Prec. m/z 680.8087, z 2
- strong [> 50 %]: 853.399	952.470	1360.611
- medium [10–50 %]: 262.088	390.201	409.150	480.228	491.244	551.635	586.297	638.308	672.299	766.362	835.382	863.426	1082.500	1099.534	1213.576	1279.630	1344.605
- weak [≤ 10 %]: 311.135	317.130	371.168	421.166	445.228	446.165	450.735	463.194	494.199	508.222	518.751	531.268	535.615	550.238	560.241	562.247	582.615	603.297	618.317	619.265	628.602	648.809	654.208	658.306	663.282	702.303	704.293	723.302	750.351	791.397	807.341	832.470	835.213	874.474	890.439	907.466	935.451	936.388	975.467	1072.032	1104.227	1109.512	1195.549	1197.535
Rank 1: M(+15.99)NFVSQFTGDAK
Estimated probability: 99%
Not ruled out: none found
Modified residues: oxidation on M1
Monoisotopic mass: 1359.6129 Da
Precursor error: -7.4 ppm
Share of listed intensity explained: 60%
Cleavages seen: 8 of 11
Precursor neutral mass: 1359.603 Da
Order not shown by the fragments: G9-K12
Peak annotations:
* 262.088 = b2
* 390.201 = y4
* 409.150 = b3
* 421.166 = internal FTGD
* 480.228 = a4
* 491.244 = y5
* 508.222 = b4
* 638.308 = y6
* 648.809 = p-CH4SO++
* 672.299 = p-NH3++
* 723.302 = b6
* 766.362 = y7
* 835.382 = y8-H2O
* 853.399 = y8
* 935.451 = y9-NH3
* 952.470 = y9
* 1082.500 = y10-NH3
* 1099.534 = y10
* 1195.549 = y11-H2O
* 1213.576 = y11
* 1360.611 = p

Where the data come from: Digestion of the proteins employed trypsin. MS used: timsTOF Pro.